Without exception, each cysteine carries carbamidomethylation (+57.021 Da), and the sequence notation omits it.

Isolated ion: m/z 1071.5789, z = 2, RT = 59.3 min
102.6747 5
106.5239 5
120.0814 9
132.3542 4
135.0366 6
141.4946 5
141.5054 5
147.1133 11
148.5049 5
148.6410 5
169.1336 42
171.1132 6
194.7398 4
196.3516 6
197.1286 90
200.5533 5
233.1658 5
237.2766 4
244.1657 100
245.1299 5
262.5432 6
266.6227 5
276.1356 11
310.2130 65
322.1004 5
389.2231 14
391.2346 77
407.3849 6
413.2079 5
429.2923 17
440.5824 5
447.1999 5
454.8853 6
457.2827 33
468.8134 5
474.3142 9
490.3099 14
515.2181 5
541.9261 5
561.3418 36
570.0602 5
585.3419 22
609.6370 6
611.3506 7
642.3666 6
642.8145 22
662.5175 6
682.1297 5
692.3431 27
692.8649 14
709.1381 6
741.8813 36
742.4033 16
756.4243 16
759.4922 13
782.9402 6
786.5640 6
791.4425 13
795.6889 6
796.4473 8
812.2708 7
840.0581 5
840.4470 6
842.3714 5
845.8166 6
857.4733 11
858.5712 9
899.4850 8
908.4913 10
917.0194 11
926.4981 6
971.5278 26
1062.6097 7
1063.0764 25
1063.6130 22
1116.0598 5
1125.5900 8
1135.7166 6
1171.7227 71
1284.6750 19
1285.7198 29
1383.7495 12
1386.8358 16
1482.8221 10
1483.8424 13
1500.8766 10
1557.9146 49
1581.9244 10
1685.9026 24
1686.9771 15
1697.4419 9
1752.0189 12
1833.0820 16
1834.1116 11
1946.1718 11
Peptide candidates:
1. PVLFQGNTNPTDVVVAVFPK (prob. 99%)
Modified residues: none
Elemental formula: C100H156N24O28
Monoisotopic mass: 2141.1521 Da
Error: -4.1 ppm
Source protein: Neuropilin-1 (NRP1, O14786)
Taxon: Homo sapiens
Observed mass: 2141.143 Da
Order not shown by the fragments: P1-V2, N7-T8, N9-V15
Explained peaks:
120.0814	imm F
147.1133	y1
169.1336	a2
171.1132	internal VA
197.1286	b2
244.1657	y2
245.1299	internal FP
276.1356	internal FQ
310.2130	b3
389.2231	internal LFQ
391.2346	y3
413.2079	internal PTDV
447.1999	internal FQGN
457.2827	b4
490.3099	y4
561.3418	y5
585.3419	b5
642.3666	b6
742.4033	y14-NH3(2+)
1063.0764	p-NH3(2+)
1285.7198	y12
1482.8221	y14-H2O
1685.9026	y16

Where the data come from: In terms of species, the sample is from Homo sapiens. Proteins were cut into peptides with trypsin. The experiment used HCD for fragmentation.